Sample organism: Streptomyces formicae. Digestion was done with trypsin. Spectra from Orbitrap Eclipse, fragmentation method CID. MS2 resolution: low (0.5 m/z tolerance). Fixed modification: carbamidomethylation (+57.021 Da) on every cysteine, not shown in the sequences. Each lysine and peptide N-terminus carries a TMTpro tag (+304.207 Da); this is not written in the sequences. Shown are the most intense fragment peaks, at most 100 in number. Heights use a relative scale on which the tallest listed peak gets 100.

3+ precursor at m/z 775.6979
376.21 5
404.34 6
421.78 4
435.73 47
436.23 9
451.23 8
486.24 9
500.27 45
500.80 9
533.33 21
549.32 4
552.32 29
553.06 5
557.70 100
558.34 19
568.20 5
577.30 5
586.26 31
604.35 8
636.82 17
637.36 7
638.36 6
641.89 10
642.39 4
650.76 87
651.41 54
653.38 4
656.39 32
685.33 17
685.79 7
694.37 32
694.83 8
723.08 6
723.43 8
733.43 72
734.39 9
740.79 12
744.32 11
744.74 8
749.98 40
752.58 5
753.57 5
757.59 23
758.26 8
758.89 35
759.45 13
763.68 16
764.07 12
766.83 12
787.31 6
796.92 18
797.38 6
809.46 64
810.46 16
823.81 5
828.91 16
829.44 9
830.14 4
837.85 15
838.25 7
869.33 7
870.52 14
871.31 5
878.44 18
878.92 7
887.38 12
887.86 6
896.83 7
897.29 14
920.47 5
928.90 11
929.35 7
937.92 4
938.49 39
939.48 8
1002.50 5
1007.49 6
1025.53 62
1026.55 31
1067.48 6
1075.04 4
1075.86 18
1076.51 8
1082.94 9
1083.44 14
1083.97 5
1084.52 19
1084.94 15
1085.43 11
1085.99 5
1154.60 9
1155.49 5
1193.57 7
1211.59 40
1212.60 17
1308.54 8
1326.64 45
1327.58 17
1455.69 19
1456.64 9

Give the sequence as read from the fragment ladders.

Neutral precursor mass: 2324.072 Da, from m/z 775.6979 at charge 3+.

y ions, from the C-terminus, starting at water plus a proton (19.018):
y 451.23: +432.21 = maybe K(+304.21)
y 552.32: +101.09 = T
y 651.41: +99.09 = V
y 809.46: +158.05 = a gap consistent with A + S, or G + T
y 938.49: +129.03 = E
y 1025.53: +87.04 = S
y 1154.60: +129.07 = E
y 1211.59: +56.99 = G
y 1326.64: +115.05 = D
y 1455.69: +129.05 = E
Delta mass, final y ion to intact peptide (MH+): 869.39 = a gap that this step does not resolve

The b-ion series, read from the N-terminus, with a start of 1.007 (one proton):
b1 404.34: +403.33 = V with the terminal +304.21
b2 533.33: +128.99 = E
b3 604.35: +71.02 = A
b4 733.43: +129.08 = E
b5 870.52: +137.09 = H

So far the sequence reads VEAEHEDGESE[158.05]VT[432.21], with masses in place of the unread parts.

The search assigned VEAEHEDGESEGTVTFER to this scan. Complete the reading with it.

158.05: GT, 158.069 by calculation
432.21: FER, 432.212 by calculation
Whole peptide: calculated 2324.073 Da, measured 2324.072.

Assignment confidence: confident
Fragment annotation: 451.23 = y3 | 552.32 = y4 | 651.41 = y5 | 809.46 = y7 | 938.49 = y8 | 1025.53 = y9 | 1154.60 = y10 | 1211.59 = y11 | 1326.64 = y12 | 1455.69 = y13 | 796.92 = y14^2 | 897.29 = y16^2 | 404.34 = b1 | 533.33 = b2 | 604.35 = b3 | 733.43 = b4 | 870.52 = b5 | 435.73 = b5^2 | 500.27 = b6^2 | 557.70 = b7^2 | 586.26 = b8^2 | 650.76 = b9^2 | 694.37 = b10^2 | 758.89 = b11^2 | 787.31 = b12^2 | 837.85 = b13^2 | 887.38 = b14^2 | 937.92 = b15^2 | 920.47 = y8-H2O | 1007.49 = y9-H2O | 1193.57 = y11-H2O | 685.33 = b10-H2O^2 | 749.98 = b11-H2O^2 | 828.91 = b13-H2O^2 | 878.44 = b14-H2O^2 | 1002.50 = b16-H2O^2 | 810.46 = y7 13C | 939.48 = y8 13C | 1026.55 = y9 13C | 1155.49 = y10 13C | 1212.60 = y11 13C | 1327.58 = y12 13C | 1456.64 = y13 13C